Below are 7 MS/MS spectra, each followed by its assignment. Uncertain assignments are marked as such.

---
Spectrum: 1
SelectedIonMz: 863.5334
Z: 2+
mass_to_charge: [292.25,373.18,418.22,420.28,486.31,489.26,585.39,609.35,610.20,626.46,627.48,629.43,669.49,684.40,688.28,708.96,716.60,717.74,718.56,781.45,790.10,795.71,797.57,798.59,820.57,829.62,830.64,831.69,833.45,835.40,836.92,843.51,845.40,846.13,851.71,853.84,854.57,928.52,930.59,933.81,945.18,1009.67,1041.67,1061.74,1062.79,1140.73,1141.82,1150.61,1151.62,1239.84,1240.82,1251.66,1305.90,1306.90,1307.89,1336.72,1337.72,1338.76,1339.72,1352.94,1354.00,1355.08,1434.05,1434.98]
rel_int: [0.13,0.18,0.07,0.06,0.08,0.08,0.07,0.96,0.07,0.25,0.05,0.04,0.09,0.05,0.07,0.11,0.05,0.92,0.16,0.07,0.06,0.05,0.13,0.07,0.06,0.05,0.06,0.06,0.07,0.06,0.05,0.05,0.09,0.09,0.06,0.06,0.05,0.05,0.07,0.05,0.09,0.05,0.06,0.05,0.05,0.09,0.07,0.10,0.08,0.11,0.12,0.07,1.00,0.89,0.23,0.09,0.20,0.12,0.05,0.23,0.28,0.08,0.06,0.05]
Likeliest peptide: YKKPAQLVLVVLPEK with an M+1 precursor
Match probability: 0.99
Mods: none
Molecular formula: C83H141N19O20
Theoretical neutral mass: 1724.0600 Da
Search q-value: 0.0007
Species: Chlamydomonas reinhardtii
Neutral mass: 1725.052 Da (M+1 peak)
Assigned peaks:
m/z 292.25: b2
m/z 373.18: y3
m/z 420.28: b3
m/z 486.31: y4
m/z 585.39: y5
m/z 684.40: y6
m/z 717.74: y13^2
m/z 797.57: y7
m/z 798.59: y7 M+1
m/z 829.62: b7
m/z 928.52: b8
m/z 1009.67: y9
m/z 1041.67: b9
m/z 1140.73: b10
m/z 1141.82: b10 M+1
m/z 1239.84: b11
m/z 1305.90: y12
m/z 1306.90: y12 M+1
m/z 1352.94: b12
m/z 1434.05: y13
m/z 1434.98: y13 M+1

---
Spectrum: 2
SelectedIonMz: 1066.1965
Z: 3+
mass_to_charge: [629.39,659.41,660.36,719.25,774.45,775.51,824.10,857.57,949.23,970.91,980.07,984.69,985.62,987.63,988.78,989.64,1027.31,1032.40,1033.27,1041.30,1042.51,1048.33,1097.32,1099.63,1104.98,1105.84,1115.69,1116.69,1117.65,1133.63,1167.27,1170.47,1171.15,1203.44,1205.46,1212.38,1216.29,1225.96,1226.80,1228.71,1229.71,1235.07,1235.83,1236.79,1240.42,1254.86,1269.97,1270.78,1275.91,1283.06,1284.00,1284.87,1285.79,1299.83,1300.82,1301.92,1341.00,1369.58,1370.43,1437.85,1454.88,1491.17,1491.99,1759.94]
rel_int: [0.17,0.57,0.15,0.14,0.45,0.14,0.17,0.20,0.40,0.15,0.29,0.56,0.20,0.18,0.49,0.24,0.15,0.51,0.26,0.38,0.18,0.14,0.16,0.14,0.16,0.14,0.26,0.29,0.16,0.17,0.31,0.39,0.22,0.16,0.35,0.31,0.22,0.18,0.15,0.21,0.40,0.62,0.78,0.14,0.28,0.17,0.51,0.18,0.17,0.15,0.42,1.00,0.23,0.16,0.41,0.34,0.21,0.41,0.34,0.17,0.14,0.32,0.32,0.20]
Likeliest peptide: SKGWGIVEFESPEEALHAIQTLN(+0.98)GAELGGR
Match probability: 0.95
Mods: deamidation on N23
Molecular formula: C141H218N38O47
Theoretical neutral mass: 3195.5837 Da
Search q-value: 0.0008
Species: Chlamydomonas reinhardtii
Neutral mass: 3195.568 Da
Assigned peaks:
m/z 629.39: b6
m/z 659.41: y7
m/z 660.36: y7 M+1
m/z 774.45: y8
m/z 775.51: y8 M+1
m/z 824.10: b15^2 or y23^3
m/z 857.57: b8
m/z 949.23: b17^2
m/z 980.07: y19-18^2
m/z 984.69: b18^2
m/z 987.63: b9-17
m/z 1032.40: y20^2 or b19-18^2
m/z 1041.30: b19^2
m/z 1097.32: y21^2
m/z 1099.63: y11-17
m/z 1115.69: b10-18
m/z 1116.69: y11
m/z 1117.65: y11 M+1
m/z 1133.63: b10
m/z 1170.47: y22^2
m/z 1203.44: b22-18^2
m/z 1212.38: b22^2
m/z 1229.71: y12
m/z 1235.07: y23^2
m/z 1269.97: b23^2
m/z 1275.91: y24-18^2
m/z 1284.87: y24^2
m/z 1300.82: y13
m/z 1301.92: y13 M+1
m/z 1369.58: y26^2
m/z 1437.85: y14
m/z 1454.88: b27^2
m/z 1491.17: y28^2
m/z 1759.94: b16

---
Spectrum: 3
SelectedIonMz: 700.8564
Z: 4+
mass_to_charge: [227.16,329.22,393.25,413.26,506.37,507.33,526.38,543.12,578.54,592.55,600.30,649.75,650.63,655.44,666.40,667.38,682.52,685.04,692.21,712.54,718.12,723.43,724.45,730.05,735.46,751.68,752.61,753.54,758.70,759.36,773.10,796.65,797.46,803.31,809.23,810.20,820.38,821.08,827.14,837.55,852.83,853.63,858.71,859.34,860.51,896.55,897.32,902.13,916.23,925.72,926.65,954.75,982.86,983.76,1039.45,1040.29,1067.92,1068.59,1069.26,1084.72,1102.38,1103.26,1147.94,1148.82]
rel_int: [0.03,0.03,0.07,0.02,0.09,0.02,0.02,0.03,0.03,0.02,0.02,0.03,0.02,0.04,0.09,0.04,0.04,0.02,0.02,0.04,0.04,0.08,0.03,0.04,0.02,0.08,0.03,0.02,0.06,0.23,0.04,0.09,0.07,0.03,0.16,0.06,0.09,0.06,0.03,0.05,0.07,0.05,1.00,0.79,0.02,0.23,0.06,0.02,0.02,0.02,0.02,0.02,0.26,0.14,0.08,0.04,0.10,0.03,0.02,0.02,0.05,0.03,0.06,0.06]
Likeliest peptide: ILDAISIDKDVDGFHPLNIGC(+57.02)LAM(+15.99)R with an M+1 precursor
Match probability: 0.65
Could also be: ILDAISIDKDVDGFHPLN(+0.98)IGC(+57.02)LAM(+15.99)R, 0.35
Deamidation and a 13C precursor both add about 1 Da.
Species: Chlamydomonas reinhardtii
Neutral mass: 2799.396 Da (M+1 peak)
Assigned peaks (best match):
m/z 227.16: b2
m/z 393.25: y3
m/z 413.26: b4
m/z 506.37: y4
m/z 507.33: y4 M+1
m/z 526.38: b5
m/z 666.40: y5
m/z 667.38: y5 M+1
m/z 723.43: y6
m/z 724.45: y6 M+1
m/z 751.68: y13^2
m/z 796.65: y21^3
m/z 809.23: y14^2
m/z 820.38: y22^3 or b15^2
m/z 858.71: y15^2 or y23^3
m/z 896.55: y24^3
m/z 916.23: y16^2
m/z 925.72: b17^2
m/z 982.86: b18^2
m/z 1039.45: b19^2
m/z 1067.92: b20^2
m/z 1084.72: b10

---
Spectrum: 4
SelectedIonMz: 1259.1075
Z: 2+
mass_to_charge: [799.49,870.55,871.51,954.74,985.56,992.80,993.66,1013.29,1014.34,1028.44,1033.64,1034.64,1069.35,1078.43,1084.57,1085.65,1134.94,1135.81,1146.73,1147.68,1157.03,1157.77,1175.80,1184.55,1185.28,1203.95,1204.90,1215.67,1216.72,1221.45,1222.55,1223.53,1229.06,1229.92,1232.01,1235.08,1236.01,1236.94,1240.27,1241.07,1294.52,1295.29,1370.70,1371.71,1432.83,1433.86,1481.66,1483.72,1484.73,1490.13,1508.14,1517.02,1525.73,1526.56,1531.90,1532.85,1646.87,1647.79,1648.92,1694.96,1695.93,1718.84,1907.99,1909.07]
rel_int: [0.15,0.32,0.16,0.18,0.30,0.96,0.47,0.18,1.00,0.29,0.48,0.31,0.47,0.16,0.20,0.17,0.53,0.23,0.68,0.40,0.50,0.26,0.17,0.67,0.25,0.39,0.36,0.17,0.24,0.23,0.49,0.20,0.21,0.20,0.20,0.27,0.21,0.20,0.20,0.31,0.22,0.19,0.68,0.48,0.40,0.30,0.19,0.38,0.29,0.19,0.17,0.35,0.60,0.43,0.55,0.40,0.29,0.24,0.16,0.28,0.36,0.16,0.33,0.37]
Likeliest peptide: FLALDPAAAYITGQVYNVDGGMVM with an M+1 precursor
Match probability: 0.85
Mods: none
Molecular formula: C114H174N26O34S2
Theoretical neutral mass: 2515.2127 Da
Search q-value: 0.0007
Species: Chlamydomonas reinhardtii
Neutral mass: 2516.200 Da (M+1 peak)
Assigned peaks:
m/z 799.49: b8
m/z 870.55: b9
m/z 871.51: b9 M+1
m/z 985.56: y9
m/z 1033.64: b10
m/z 1034.64: b10 M+1
m/z 1084.57: y10
m/z 1085.65: y10 M+1
m/z 1146.73: b11
m/z 1147.68: b11 M+1
m/z 1370.70: y13
m/z 1371.71: y13 M+1
m/z 1432.83: b14
m/z 1433.86: b14 M+1
m/z 1483.72: y14
m/z 1484.73: y14 M+1
m/z 1531.90: b15
m/z 1532.85: b15 M+1
m/z 1646.87: y15
m/z 1647.79: y15 M+1
m/z 1694.96: b16
m/z 1695.93: b16 M+1
m/z 1907.99: b18
m/z 1909.07: b18 M+1

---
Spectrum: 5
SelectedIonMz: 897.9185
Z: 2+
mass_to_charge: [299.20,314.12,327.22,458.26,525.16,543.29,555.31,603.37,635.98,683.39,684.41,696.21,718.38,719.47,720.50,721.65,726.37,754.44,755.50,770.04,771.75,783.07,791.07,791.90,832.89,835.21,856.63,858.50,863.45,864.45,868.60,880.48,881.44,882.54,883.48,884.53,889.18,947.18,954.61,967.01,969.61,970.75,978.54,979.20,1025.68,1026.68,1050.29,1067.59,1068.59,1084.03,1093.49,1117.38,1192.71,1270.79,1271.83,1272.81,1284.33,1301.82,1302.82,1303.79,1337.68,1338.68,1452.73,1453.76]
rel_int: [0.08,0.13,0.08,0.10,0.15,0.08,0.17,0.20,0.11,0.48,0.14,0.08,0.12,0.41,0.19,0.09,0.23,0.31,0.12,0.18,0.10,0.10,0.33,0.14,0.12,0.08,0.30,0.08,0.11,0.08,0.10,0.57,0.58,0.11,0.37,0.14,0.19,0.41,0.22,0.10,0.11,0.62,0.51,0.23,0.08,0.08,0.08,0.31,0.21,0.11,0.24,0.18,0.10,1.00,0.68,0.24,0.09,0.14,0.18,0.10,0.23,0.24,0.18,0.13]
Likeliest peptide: VDKN(+0.98)GNVWYDVNNTR
Match probability: 0.95
Mods: deamidation on N4
Molecular formula: C77H115N23O27
Theoretical neutral mass: 1793.8333 Da
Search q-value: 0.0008
Species: Chlamydomonas reinhardtii
Neutral mass: 1793.822 Da
Assigned peaks:
m/z 458.26: b4
m/z 603.37: y5
m/z 718.38: y6
m/z 791.07: y13^2
m/z 863.45: y7-18
m/z 881.44: y7
m/z 882.54: y7 M+1
m/z 889.18: prec-18^2
m/z 1050.29: y8-17
m/z 1067.59: y8
m/z 1068.59: y8 M+1
m/z 1192.71: b10
m/z 1337.68: y11
m/z 1338.68: y11 M+1
m/z 1452.73: y12
m/z 1453.76: y12 M+1

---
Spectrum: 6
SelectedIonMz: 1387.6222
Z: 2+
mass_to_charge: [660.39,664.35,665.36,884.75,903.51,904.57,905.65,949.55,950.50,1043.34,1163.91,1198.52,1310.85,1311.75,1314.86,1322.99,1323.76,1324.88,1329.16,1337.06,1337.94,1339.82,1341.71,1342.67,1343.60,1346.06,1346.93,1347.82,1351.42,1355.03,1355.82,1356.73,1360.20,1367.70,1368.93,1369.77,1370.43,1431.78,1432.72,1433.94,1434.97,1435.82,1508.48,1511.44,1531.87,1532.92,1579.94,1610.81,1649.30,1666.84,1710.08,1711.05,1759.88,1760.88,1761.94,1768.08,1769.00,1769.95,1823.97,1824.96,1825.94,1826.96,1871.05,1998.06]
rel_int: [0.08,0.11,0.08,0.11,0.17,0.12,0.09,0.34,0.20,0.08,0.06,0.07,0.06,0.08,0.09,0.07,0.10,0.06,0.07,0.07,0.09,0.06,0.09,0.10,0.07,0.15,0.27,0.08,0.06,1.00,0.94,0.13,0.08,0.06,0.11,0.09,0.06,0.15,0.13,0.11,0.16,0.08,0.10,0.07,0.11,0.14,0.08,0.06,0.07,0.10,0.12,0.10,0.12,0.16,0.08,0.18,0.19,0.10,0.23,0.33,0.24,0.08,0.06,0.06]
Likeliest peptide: KWSFDLGDGTSFGPN(+0.98)M(+15.99)IGWGNWQR with an M+1 precursor
Match probability: 0.80
Neutral mass: 2773.230 Da (M+1 peak)
Assigned peaks:
m/z 660.39: y5
m/z 664.35: b5
m/z 884.75: y15^2
m/z 903.51: y7
m/z 904.57: y7 M+1
m/z 949.55: b8
m/z 950.50: b8 M+1
m/z 1341.71: b12
m/z 1432.72: y12
m/z 1579.94: y13
m/z 1610.81: b15
m/z 1666.84: y14
m/z 1824.96: y16
m/z 1825.94: y16 M+1
m/z 1871.05: b17

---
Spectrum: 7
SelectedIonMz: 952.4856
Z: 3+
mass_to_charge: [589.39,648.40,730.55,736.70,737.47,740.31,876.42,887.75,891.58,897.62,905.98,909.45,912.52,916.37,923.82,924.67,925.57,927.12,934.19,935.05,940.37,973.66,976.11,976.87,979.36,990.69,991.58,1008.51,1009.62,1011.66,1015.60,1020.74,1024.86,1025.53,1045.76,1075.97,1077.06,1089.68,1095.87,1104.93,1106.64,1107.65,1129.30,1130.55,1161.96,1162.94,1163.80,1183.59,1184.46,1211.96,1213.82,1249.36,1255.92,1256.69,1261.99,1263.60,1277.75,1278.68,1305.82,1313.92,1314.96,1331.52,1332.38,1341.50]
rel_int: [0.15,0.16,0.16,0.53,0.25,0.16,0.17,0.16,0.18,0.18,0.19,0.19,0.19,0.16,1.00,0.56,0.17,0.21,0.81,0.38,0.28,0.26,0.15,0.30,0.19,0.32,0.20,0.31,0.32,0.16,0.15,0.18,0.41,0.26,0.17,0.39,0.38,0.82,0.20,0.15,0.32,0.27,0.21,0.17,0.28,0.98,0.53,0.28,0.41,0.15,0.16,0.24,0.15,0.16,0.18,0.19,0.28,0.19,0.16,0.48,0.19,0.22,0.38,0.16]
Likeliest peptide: TMVTVDYVVPASTLVGNPLTM(+15.99)WSTVR with an M+2 precursor
Match probability: 0.70
Neutral mass: 2854.435 Da (M+2 peak)
Assigned peaks:
m/z 648.40: y5
m/z 891.58: b8-18
m/z 909.45: b8
m/z 923.82: y17^2
m/z 1008.51: b9
m/z 1009.62: y8
m/z 1106.64: y9
m/z 1107.65: y9 M+1
m/z 1161.96: y21^2
m/z 1261.99: y23^2
m/z 1263.60: b12
m/z 1277.75: y11
m/z 1278.68: y11 M+1

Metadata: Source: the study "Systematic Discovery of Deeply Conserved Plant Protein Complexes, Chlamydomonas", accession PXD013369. Taxon: Chlamydomonas reinhardtii. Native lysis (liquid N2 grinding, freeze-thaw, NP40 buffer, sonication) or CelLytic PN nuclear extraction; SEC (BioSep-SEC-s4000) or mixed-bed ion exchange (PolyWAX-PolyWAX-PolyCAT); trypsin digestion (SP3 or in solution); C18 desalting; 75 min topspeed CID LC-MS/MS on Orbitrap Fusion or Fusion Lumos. Sample details: run type: fraction series; strain: UTEX 2337 (cell wall-less); material: whole cells; extract: nuclear extract (CelLytic PN kit); method: size exclusion fractionation (BioSep-SEC-s4000), Orbitrap Fusion; fraction: 34. Proteolysis was carried out with trypsin. Fragments were measured at unit resolution, so match them within 0.5 m/z.